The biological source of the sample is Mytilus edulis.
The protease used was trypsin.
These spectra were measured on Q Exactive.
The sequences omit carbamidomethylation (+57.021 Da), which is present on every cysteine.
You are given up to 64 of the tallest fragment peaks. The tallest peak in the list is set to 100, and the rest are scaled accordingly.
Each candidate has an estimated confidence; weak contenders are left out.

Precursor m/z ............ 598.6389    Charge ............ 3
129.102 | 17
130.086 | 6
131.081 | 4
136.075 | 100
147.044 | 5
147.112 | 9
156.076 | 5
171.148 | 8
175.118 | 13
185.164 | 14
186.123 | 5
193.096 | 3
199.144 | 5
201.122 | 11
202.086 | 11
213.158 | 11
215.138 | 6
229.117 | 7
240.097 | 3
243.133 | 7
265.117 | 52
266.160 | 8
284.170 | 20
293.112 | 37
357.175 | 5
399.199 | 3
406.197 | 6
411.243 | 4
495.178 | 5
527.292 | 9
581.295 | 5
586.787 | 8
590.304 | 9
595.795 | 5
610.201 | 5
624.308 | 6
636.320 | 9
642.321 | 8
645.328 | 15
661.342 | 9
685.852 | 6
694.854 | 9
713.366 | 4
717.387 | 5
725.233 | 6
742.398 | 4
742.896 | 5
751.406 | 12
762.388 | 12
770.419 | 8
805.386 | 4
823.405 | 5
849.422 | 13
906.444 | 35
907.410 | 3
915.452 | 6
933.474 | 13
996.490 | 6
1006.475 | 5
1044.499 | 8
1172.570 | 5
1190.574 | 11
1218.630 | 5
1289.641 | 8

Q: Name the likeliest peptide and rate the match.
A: YELVVEQYKDKDHK
Conf.: 99%

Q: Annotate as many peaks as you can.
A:
y1 147.11
y2 284.17
y3 399.20
y4 527.29
y5 642.32
y6 770.42
y7 933.47
y9 1190.57
y9(2+) 595.80
y10 1289.64
y10(2+) 645.33
y11(2+) 694.85
y12(2+) 751.41
b2 293.11
b3 406.20
y1-H2O 129.10
y1-NH3 130.09
y2-H2O 266.16
y5-H2O 624.31
y7-H2O 915.45
y8-NH3 1044.50
y9-H2O 1172.57
y9-H2O(2+) 586.79
y10-H2O(2+) 636.32
y11-H2O(2+) 685.85
y12-H2O(2+) 742.40
y12-NH3(2+) 742.90
b8-H2O 1006.48
a2 265.12
int(VV-CO) 171.15
int(LV-CO) 185.16
int(VV) 199.14
int(VE-CO) 201.12
int(LV) 213.16
int(EL-CO) 215.14
int(VE) 229.12
int(EL) 243.13
int(VEQ) 357.18
imm. Y 136.08